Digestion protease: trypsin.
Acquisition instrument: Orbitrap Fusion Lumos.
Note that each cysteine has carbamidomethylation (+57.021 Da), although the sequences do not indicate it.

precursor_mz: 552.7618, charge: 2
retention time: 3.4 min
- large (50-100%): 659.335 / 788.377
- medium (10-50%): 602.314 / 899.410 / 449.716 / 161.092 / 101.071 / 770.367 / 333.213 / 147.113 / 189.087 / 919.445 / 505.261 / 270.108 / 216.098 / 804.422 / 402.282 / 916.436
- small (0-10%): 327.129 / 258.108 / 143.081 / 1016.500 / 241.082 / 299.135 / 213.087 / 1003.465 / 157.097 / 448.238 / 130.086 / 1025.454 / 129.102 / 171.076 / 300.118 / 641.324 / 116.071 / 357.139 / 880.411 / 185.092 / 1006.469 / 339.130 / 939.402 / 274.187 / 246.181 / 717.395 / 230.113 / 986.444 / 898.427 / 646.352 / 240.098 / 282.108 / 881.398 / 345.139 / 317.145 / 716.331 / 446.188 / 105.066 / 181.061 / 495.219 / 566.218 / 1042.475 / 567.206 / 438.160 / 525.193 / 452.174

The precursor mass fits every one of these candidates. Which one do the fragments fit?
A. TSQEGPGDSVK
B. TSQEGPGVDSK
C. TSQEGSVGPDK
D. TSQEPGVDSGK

A, that is, TSQEGPGDSVK. The matched b and y ions number 13 for A, 11 for B, 9 for C and 9 for D.

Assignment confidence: secure, 99%
Peaks accounted for: Q immonium (101.071) | y1-18 (129.102) | y1-17 (130.086) | y1 (147.113) | a2 (161.092) | b2-18 (171.076) | b2 (189.087) | internal SQ (216.098) | internal QE-28 (230.113) | internal QE-18 (240.098) | y2 (246.181) | internal QE (258.108) | internal PGD (270.108) | b3-18 (299.135) | b3-17 (300.118) | b3 (317.145) | internal GPGD (327.129) | y3 (333.213) | internal SQE (345.139) | internal PGDS (357.139) | b4 (446.188) | y4 (448.238) | y9-18^2+ (449.716) | y5 (505.261) | y6 (602.314) | y7-18 (641.324) | y7 (659.335) | y8-18 (770.367) | y8 (788.377) | y9-18 (898.427) | y9-17 (899.410) | y9 (916.436) | y10-17 (986.444) | y10 (1003.465)